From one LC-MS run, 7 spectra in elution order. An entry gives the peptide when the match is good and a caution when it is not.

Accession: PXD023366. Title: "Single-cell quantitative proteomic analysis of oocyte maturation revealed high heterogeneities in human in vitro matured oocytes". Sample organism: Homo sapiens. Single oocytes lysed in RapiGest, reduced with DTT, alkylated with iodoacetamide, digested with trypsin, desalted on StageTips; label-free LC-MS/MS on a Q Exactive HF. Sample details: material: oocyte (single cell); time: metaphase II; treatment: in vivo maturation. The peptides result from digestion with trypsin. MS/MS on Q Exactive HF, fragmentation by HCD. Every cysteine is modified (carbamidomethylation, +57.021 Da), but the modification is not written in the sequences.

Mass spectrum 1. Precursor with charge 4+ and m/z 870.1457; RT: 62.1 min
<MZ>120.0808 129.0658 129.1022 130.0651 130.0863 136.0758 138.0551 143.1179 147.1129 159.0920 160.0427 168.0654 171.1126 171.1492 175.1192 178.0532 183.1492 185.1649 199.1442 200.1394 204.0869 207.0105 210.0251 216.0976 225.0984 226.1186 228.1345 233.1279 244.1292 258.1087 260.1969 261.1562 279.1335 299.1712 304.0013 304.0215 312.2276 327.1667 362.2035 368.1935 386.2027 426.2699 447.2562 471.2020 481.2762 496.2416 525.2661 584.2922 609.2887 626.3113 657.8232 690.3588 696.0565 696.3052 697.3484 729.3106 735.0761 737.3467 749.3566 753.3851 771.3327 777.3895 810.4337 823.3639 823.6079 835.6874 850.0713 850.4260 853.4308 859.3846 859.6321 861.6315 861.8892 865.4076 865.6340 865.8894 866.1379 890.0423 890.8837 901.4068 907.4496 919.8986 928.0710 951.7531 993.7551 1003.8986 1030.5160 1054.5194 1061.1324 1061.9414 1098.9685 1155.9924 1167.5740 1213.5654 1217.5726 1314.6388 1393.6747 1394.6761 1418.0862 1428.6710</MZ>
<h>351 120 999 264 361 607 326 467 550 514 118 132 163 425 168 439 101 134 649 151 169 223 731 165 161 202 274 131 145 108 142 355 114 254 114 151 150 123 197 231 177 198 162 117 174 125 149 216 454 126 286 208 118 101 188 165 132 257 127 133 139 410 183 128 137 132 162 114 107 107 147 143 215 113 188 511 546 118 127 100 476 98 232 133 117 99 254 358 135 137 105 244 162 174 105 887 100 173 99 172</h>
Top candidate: GLQSIFQEQGMAESVHTWQDHGYLATYTNK with a potassium ion in place of a proton (+37.956 Da); the site is not settled [good]
Source protein: Spermine synthase (SMS, P52788); Position in protein: 25-54
Peak labels: 129.1022 y1-H2O; 136.0758 immonium Y; 147.1129 y1; 866.1379 prec-NH3 4+ isotope; 159.0920 immonium W; 865.8894 prec-NH3 4+; 143.1179 a2; 609.2887 y5-NH3; 130.0863 y1-NH3; 261.1562 y2; 120.0808 immonium F; 299.1712 b3; 1030.5160 y9; 1155.9924 b20 2+; 368.1935 b4-H2O; 584.2922 y10 2+; 362.2035 y3; 865.6340 prec-H2O 4+; 697.3484 y6; 810.4337 y7; 386.2027 b4; 481.2762 b5-H2O; 171.1126 b2; 1167.5740 y10; 525.2661 y4; 244.1292 y2-NH3; 835.6874 b22 3+; 890.8837 b16 2+; 626.3113 y5; 890.0423 b23 3+; 993.7551 y25 3+

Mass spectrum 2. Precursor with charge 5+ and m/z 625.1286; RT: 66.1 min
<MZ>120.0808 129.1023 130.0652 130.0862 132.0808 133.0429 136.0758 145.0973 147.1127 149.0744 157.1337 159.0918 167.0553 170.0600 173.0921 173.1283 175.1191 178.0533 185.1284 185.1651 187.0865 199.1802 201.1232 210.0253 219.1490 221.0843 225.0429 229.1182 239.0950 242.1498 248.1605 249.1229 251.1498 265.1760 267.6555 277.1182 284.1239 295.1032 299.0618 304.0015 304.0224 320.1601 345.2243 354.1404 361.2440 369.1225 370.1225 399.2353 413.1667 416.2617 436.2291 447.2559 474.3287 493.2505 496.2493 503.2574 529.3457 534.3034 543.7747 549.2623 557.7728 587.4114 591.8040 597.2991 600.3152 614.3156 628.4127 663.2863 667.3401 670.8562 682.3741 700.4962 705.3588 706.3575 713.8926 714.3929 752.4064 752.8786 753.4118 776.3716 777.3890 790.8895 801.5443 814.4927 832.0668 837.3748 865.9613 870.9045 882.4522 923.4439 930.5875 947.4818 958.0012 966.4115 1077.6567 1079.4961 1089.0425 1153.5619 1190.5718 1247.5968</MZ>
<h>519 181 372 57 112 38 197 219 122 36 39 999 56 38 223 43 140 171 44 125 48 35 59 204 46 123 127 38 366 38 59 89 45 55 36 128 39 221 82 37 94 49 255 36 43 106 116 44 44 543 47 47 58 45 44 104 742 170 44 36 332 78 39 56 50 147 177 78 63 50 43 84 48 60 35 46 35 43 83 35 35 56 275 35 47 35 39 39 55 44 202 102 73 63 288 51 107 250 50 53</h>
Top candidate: LHQHNLQNEILSITHDPGEEWVLAGLR picked at isotope +2 [firm]
Mods: none; Matched intensity: 37%; Source protein: Transducin-like enhancer protein 7 (TLE7, A0A1W2PR48); Position in protein: 323-349
Peak labels: 159.0918 immonium W; 529.3457 y5; 416.2617 y4; 557.7728 b9 2+; 345.2243 y3; 1153.5619 b20 2+; 628.4127 y6; 614.3156 b10 2+; 175.1191 y1; 1089.0425 b19 2+; 947.4818 b16 2+; 265.1760 y5 2+; 670.8562 b11 2+; 436.2291 b7 2+; 493.2505 b8 2+; 251.1498 b2; 413.1667 PGEE internal; 399.2353 y4-NH3; 284.1239 PGE internal; 242.1498 LAG internal; 354.1404 THD internal; 549.2623 b9-NH3 2+; 814.4927 y7

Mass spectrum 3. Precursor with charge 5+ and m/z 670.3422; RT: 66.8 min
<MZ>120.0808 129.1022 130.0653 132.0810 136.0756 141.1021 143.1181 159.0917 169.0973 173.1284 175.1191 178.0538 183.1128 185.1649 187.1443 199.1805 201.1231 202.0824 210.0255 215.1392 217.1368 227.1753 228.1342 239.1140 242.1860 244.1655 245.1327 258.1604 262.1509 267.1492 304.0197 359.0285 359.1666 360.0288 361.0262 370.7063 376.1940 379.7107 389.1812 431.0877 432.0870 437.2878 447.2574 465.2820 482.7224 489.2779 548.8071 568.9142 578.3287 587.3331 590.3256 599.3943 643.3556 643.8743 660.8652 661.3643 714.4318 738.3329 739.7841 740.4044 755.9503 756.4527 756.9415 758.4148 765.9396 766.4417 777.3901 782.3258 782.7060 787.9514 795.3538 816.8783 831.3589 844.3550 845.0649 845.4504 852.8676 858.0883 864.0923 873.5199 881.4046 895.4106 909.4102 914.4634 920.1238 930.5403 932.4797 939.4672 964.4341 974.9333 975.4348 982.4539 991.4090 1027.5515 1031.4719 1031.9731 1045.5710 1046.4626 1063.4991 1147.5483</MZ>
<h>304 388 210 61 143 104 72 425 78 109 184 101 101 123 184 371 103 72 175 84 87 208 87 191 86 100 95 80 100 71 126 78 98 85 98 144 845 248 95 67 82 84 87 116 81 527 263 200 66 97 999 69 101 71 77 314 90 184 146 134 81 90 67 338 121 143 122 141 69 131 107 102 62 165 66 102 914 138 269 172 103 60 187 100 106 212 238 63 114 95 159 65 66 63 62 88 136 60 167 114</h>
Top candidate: IITHPNFNGNTLDNDIMLIKLSSPATLNSR with a calcium ion in place of two protons (+37.947 Da); the site is not settled [good]
Source protein: Trypsin (P00761); Position in protein: 78-107
Peak labels: 590.3256 y5; 852.8676 b15 2+; 376.1940 y3; 489.2779 y4; 199.1805 a2; 758.4148 y7; 661.3643 y6; 120.0808 immonium F; 864.0923 b23 3+; 379.7107 y7 2+; 932.4797 y9; 227.1753 b2; 239.1140 TH internal; 909.4102 b16 2+; 738.3329 b13 2+; 175.1191 y1; 187.1443 IT-CO internal; 844.3550 b15-NH3 2+; 975.4348 b17 2+ isotope; 370.7063 y7-H2O 2+; 766.4417 y14 2+ isotope; 1045.5710 y10; 740.4044 y7-H2O; 765.9396 y14 2+; 465.2820 b4; 173.1284 LS-CO internal; 795.3538 b14 2+; 920.1238 b25 3+; 141.1021 PA-CO internal; 201.1231 LS internal; 845.4504 y8; 183.1128 LS-H2O internal; 643.3556 y6-H2O; 262.1509 y2; 914.4634 y9-H2O; 359.1666 y3-NH3; 587.3331 y11 2+; 245.1327 IM internal; 974.9333 b17 2+; 1031.9731 b18 2+ isotope; 217.1368 IM-CO internal; 228.1342 LN internal; 242.1860 IK internal; 437.2878 a4; 215.1392 IT internal; 169.0973 PA internal; 202.0824 NS internal; 643.8743 y12 2+; 578.3287 y11-H2O 2+; 1027.5515 y10-H2O; 1031.4719 b18 2+

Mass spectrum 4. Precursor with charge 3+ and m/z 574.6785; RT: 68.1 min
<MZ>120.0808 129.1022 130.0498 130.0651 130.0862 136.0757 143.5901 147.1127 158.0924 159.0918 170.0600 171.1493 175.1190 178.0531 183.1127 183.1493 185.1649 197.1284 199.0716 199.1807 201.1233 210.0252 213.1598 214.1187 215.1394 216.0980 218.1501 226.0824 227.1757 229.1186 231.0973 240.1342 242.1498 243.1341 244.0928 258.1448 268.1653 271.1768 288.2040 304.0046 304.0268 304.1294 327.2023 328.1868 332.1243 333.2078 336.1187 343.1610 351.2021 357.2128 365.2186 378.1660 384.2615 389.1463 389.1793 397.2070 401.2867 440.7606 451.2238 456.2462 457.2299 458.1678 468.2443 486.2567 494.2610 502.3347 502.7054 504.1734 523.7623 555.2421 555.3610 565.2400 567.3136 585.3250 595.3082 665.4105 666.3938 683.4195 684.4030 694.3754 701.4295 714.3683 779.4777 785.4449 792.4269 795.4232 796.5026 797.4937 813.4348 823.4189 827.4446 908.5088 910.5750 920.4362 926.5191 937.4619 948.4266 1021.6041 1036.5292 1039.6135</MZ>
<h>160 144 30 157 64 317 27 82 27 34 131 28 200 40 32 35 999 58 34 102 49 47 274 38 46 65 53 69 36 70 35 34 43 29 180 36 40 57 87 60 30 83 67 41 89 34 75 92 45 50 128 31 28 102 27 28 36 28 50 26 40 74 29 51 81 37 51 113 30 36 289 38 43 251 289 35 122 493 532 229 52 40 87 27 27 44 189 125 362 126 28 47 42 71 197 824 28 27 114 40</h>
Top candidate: none found

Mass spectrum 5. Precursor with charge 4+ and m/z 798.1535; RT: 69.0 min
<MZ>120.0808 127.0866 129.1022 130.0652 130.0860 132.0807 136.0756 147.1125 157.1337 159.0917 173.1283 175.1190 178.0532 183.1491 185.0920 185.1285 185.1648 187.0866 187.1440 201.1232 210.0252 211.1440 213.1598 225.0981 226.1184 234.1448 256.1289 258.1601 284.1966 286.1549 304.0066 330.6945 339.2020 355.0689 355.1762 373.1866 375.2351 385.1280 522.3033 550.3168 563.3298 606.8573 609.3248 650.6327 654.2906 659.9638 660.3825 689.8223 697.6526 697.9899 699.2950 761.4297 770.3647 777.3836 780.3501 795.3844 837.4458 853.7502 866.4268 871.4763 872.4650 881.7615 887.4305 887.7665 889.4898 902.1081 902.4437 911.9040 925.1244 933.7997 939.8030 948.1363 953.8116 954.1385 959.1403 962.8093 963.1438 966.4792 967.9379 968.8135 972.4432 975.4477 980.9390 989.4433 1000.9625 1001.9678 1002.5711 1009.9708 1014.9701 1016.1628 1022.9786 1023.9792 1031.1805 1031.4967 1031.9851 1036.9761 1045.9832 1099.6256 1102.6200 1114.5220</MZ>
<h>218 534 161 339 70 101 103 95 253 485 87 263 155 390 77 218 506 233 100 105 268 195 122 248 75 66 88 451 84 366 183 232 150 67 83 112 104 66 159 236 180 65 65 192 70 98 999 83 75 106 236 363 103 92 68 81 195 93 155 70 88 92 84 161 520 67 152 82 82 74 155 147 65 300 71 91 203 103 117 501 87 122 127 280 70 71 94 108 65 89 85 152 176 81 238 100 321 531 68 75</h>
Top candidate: VWSLTGQVAEDRFPESHLPIQTPGAFLR + a potassium ion in place of a proton (+37.956 Da) (site open) [tentative]
Peak labels: 660.3825 y6; 1099.6256 y10; 889.4898 y8; 968.8135 y26 3+; 159.0917 immonium W; 258.1601 a2; 183.1491 LP-CO internal; 286.1549 b2; 761.4297 y7; 1045.9832 b18 2+; 989.4433 b17 2+; 175.1190 y1; 225.0981 SH internal; 550.3168 y10 2+; 330.6945 y6 2+; 120.0808 immonium F; 211.1440 LP internal; 563.3298 y5; 939.8030 y25 3+; 902.4437 y24 3+ isotope; 339.2020 PIQ internal; 980.9390 b17-NH3 2+; 373.1866 b3; 697.9899 b18 3+ isotope; 201.1232 SL internal; 1036.9761 b18-H2O 2+; 659.9638 b17 3+; 1002.5711 y9; 872.4650 y8-NH3; 256.1289 TPG internal; 173.1283 SL-CO internal; 355.1762 b3-H2O; 911.9040 b16-H2O 2+; 697.6526 b18 3+; 226.1184 PGA internal; 871.4763 b8; 902.1081 y24 3+; 606.8573 y11 2+

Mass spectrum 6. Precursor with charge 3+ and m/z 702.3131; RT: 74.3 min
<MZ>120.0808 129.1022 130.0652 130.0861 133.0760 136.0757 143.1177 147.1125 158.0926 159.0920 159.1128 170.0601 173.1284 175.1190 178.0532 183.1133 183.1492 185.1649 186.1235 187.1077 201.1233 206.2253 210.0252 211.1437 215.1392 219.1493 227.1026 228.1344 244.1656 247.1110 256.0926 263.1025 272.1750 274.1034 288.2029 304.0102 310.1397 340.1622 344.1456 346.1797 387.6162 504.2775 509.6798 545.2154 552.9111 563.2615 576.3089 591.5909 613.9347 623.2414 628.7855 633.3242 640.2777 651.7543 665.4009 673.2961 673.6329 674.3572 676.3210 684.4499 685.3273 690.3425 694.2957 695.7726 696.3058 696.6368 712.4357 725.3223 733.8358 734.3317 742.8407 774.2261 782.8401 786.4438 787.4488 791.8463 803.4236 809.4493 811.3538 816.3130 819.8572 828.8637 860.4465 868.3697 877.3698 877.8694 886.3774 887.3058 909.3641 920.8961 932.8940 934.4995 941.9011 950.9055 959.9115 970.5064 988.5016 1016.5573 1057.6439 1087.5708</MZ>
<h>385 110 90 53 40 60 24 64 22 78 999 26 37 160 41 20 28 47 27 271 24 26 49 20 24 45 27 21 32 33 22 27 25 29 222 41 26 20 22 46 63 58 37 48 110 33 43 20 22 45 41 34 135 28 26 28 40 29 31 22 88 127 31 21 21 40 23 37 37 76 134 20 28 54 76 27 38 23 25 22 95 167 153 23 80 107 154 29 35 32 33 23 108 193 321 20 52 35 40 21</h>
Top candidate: SVFDGDDLMVQGLGESELR + a calcium ion in place of two protons (+37.947 Da) (site open) [good]
Source protein: NACHT, LRR and PYD domains-containing protein 5 (NLRP5, P59047); Position in protein: 544-562
Peak labels: 159.1128 a2; 120.0808 immonium F; 959.9115 y17 2+; 187.1077 b2; 288.2029 y2; 950.9055 y17-H2O 2+; 828.8637 y15 2+; 175.1190 y1; 886.3774 y16 2+; 860.4465 y8; 640.2777 y17 3+; 742.8407 y13 2+; 690.3425 y6; 877.8694 y16-NH3 2+; 819.8572 y15-H2O 2+; 877.3698 y16-H2O 2+; 734.3317 y13-NH3 2+; 504.2775 y4; 988.5016 y9; 696.6368 prec-NH3 3+; 673.6329 y18 3+ isotope; 803.4236 y7; 733.8358 y13-H2O 2+; 633.3242 y5; 274.1034 GES internal; 887.3058 b8; 673.2961 y18 3+; 263.1025 FD internal; 791.8463 y14-NH3 2+; 158.0926 y1-NH3; 256.0926 GES-H2O internal; 1087.5708 y10; 696.3058 prec-H2O 3+; 228.1344 VQ internal; 774.2261 b7

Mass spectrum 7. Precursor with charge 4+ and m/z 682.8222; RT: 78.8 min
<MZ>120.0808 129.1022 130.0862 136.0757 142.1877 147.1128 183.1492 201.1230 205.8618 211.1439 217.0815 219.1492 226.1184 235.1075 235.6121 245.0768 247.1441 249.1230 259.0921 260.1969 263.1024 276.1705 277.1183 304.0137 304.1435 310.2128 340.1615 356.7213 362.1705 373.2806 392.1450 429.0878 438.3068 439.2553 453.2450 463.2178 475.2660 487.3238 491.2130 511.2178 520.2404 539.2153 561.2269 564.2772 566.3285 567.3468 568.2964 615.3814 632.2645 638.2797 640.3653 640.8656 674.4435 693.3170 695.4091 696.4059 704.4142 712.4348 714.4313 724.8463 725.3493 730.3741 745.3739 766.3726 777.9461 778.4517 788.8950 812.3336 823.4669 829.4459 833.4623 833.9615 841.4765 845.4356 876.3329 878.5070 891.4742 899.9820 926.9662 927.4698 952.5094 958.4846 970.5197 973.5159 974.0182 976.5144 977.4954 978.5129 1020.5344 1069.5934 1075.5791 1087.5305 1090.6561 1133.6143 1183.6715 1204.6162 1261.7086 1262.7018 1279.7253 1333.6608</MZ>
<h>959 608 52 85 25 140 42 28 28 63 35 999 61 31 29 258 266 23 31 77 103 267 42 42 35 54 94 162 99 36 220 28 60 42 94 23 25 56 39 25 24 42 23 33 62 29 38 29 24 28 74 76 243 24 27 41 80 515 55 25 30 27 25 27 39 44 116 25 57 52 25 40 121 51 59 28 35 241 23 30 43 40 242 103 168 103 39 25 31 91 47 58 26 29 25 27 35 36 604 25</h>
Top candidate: RM(+15.99)PCAEDYLSVVLNQLCVLHEK, carrying a potassium ion in place of a proton (+37.956 Da) at an undetermined site [tentative]
Peak labels: 129.1022 y1-H2O; 147.1128 y1; 788.8950 y13 2+; 136.0757 immonium Y; 876.3329 b7; 130.0862 y1-NH3; 845.4356 y14 2+; 217.0815 y3-H2O 2+; 304.1435 b2; 927.4698 y15 2+ isotope; 812.3336 b7-CH4SO; 632.2645 b5; 926.9662 y15 2+; 561.2269 b4